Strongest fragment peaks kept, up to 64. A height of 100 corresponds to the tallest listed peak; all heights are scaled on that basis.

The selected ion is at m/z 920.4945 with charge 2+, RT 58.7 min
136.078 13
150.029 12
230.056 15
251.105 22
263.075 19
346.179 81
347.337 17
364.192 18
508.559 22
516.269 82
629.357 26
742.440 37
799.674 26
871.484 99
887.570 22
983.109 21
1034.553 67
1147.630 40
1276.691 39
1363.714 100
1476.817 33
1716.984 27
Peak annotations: y11 at 1363.714, y7 at 871.484, y4 at 516.269, b3-H2O at 346.179, y8 at 1034.553, y9 at 1147.630, y10 at 1276.691, y6 at 742.440, y12 at 1476.817, y5 at 629.357, b2 at 251.105, b3 at 364.192, imm. Y at 136.078
Peptide: YSILSELYELIGFHR (99%)
Calculated mass: 1838.9567 Da | Matched intensity: 78% | Protein match: Trafficking protein particle complex subunit 9 (TRAPPC9, Q96Q05) | Residues: 388-402 | Residues the ladder does not order: Y1-S2, G12-R15

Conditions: This one is from Homo sapiens. The proteins were cleaved with trypsin. Fragmentation = HCD.